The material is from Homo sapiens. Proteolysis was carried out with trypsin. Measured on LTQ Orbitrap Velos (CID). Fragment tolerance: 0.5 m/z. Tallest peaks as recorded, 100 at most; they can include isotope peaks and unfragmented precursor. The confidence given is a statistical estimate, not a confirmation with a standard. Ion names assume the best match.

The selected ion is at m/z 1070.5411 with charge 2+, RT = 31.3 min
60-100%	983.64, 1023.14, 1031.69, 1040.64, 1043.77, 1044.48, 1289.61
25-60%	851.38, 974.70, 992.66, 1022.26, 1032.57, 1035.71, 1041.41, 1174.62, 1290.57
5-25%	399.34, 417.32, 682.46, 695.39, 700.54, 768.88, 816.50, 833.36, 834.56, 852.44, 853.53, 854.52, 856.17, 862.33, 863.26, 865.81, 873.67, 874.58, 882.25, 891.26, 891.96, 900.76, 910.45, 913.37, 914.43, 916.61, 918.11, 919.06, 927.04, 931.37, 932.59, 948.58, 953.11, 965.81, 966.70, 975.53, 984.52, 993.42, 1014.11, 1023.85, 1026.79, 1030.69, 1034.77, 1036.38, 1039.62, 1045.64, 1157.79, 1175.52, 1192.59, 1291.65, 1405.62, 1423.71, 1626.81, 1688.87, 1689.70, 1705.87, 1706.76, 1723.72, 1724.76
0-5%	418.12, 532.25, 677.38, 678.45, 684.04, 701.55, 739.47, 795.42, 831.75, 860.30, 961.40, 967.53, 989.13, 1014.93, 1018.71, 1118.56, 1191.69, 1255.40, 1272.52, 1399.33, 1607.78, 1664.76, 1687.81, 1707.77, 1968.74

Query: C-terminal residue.
R, that is, arginine.

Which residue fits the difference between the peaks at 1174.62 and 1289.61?
Observed 114.99, residue mass 115.03, matched to aspartate (D).

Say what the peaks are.
417.32	y3+
532.25	y4+
695.39	y5+
851.38	y6+
966.70	y7+
1014.11	y16++
682.46	b6+
1174.62	b10+
1289.61	b11+
1723.72	b14+
862.33	b14++
927.04	b15++
983.64	b16++
399.34	y3-H2O+
677.38	y5-H2O+
833.36	y6-H2O+
1272.52	b11-NH3+
1705.87	b14-H2O+
852.44	y6+ iso1
967.53	y7+ iso1
1175.52	b10+ iso1
1290.57	b11+ iso1
1724.76	b14+ iso1

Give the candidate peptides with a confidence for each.
LVEAIRTNYNDRYDEIR
Confidence in the match: secure

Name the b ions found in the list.
b6, b10, b11, b14, b15 and b16.

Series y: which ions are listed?
y3, y4, y5, y6, y7 and y16.

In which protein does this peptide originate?
Large ribosomal subunit protein eL8 (RPL7A, P62424), residues 218 to 234.